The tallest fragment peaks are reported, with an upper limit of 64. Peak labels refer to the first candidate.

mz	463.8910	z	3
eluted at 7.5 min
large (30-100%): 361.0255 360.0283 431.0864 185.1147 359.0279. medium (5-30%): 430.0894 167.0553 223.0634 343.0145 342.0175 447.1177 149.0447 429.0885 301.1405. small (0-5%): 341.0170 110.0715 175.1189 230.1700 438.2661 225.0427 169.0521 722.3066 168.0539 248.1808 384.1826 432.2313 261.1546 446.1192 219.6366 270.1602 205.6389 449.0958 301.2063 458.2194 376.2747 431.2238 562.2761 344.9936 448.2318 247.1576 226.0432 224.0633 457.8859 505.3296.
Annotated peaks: 175.1189 y1 +R, 448.2318 y3 +LC(cam), 562.2761 y4 +N, 722.3066 y5 +C(cam), 301.2063 b1 +(tmt)-A, 438.2661 b2 +H, 219.6366 b2++, 270.1602 b3++ +T, 261.1546 b3-H2O++, 457.8859 p-H2O+++, 458.2194 p-NH3+++, 110.0715 imm. H, 230.1700 whole tag
First choice: (tmt)-AHTEC(cam)NLC(cam)R
Confidence in the match: 90%
PTMs: a TMT 6/10/11-plex tag on the N-terminus, carbamidomethylation on C5 and carbamidomethylation on C8 | Theoretical neutral mass: 1388.6492 Da | Peptide ends: one end was not made by the enzyme | Order not fixed by the main ion series: L7-C8

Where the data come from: Sample organism: Oceanidesulfovibrio marinus. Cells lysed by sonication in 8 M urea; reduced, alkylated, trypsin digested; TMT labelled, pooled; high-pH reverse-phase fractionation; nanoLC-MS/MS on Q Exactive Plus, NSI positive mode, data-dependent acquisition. Recorded for this sample: run type: fraction series; strain: CS1; material: cells. The enzyme used for digestion was trypsin. Acquisition details: instrument Q Exactive Plus, fragmentation HCD.